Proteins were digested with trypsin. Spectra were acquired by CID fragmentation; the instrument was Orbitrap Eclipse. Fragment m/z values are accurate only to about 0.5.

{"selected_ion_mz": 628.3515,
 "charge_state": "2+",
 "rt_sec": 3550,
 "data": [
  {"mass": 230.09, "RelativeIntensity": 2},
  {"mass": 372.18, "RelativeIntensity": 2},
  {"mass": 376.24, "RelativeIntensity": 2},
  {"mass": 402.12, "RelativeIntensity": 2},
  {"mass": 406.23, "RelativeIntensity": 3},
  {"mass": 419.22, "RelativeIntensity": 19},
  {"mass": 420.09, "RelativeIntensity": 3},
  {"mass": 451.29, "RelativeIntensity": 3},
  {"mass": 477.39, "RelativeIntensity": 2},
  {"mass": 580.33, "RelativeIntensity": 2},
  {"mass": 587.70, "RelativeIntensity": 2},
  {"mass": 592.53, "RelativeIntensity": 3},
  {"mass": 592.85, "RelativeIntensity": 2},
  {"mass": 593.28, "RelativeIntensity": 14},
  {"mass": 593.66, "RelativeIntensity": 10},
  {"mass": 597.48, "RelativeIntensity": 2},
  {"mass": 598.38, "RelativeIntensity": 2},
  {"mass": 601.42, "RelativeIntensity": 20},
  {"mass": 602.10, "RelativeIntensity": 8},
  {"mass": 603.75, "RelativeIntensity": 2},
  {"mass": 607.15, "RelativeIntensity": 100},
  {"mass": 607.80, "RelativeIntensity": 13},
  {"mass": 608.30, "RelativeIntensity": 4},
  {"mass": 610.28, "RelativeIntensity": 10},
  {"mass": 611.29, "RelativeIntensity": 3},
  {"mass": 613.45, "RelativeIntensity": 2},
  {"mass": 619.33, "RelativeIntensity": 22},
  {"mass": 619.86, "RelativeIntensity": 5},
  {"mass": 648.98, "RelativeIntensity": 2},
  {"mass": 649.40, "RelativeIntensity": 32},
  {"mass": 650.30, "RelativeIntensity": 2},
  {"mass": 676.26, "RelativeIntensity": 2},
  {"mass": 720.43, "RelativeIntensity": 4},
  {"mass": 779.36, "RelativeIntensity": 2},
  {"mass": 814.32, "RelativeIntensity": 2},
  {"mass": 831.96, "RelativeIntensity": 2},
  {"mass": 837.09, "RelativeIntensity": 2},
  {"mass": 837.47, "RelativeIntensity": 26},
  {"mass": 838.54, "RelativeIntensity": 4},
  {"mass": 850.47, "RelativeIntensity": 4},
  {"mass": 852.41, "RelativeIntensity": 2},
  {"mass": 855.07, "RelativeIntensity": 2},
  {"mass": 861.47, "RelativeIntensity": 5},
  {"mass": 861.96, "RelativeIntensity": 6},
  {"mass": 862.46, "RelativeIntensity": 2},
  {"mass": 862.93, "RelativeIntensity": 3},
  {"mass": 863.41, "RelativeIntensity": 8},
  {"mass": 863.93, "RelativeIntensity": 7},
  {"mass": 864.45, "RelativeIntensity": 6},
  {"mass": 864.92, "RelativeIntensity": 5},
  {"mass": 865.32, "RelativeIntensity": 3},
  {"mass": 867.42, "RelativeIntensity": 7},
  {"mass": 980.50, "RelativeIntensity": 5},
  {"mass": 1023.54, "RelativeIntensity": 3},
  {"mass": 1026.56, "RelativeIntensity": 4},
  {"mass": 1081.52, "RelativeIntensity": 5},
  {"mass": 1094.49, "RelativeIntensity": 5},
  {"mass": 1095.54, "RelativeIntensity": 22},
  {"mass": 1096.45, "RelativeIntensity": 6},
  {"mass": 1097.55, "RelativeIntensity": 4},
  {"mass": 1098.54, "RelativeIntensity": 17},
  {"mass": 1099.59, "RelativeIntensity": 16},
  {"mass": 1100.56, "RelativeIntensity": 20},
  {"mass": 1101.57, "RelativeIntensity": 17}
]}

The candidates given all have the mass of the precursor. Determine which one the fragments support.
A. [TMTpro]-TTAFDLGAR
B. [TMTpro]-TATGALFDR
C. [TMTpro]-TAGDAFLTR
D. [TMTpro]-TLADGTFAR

(C)
Matched b and y fragment ions: 3 for A, 5 for B, 10 for C and 4 for D.

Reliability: near certain
Annotated peaks:
406.23  b1
607.15  y5
619.33  p-H2O(2+)
649.40  b4
650.30  b4+i
720.43  b5
779.36  y7
850.47  y8
867.42  b6
980.50  b7
1081.52  b8